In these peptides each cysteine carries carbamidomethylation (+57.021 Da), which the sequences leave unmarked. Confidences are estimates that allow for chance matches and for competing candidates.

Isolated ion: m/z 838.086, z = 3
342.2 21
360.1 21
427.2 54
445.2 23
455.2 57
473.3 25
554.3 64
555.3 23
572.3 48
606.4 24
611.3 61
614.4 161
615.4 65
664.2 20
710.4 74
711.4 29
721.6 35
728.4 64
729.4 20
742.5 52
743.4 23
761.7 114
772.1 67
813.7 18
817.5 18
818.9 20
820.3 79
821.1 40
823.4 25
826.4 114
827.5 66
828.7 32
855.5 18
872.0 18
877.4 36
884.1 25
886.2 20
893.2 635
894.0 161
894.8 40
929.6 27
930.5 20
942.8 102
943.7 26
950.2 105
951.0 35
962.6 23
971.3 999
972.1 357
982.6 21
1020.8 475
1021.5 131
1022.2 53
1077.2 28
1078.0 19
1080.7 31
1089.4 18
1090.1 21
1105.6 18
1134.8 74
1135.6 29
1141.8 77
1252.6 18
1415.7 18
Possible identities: {"EDDIVGVLETDDIKDLQPLNDR": "99%"}
Chemical formula: C106H174N28O42
Calculated monoisotopic mass: 2511.2340 Da
Matched intensity: 65%
Source protein: 20 kDa chaperonin, chloroplastic (KP509_14G038800, A0A8T2T793)
Protein's organism: Ceratopteris richardii
Peak labels:
  614.4 y5
  742.5 y6
  855.5 y7
  606.4 y10++
  664.2 y11++
  721.6 y12++
  893.2 y15++
  942.8 y16++
  971.3 y17++
  1020.8 y18++
  1077.2 y19++
  1134.8 y20++
  360.1 b3
  473.3 b4
  572.3 b5
  728.4 b7
  886.2 b16++
  950.2 b17++
  1080.7 y9-H2O
  342.2 b3-H2O
  455.2 b4-H2O
  554.3 b5-H2O
  611.3 b6-H2O
  710.4 b7-H2O
  823.4 b8-H2O
  555.3 b5-H2O isotope
  615.4 y5 isotope
  711.4 b7-H2O isotope
  729.4 b7 isotope
  743.4 y6 isotope

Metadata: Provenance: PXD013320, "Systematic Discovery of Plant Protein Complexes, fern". Taxonomy: Ceratopteris richardii. Digestion: trypsin. The mass spectrometer used for acquisition was Orbitrap Fusion. Fragment masses are of low resolution, good to about 0.5 m/z.